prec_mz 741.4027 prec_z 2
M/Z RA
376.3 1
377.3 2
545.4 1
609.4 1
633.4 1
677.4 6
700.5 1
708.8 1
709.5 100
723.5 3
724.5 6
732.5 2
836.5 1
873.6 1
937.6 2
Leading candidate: [TMT6plex]-GVLM[Oxidation]YQPSSVR
Probability: 0.60
Observed mass: 1480.791 Da
Annotated peaks: b6 = 937.6

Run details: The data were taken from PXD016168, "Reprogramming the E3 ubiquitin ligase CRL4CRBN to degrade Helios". Origin (species): Homo sapiens. Sample conditions: run type: fraction series; strain: Jurkat; material: cells; health: T-cell acute lymphoblastic leukemia cell line; time: 4 hours; tmt channels: vehicle (DMSO) x3, ALV1 1 µM, ALV2 1 µM; fraction: 15. Protease: trypsin. MS instrument: Orbitrap Fusion Lumos | fragmentation: CID. MS2 resolution: low (0.5 m/z tolerance).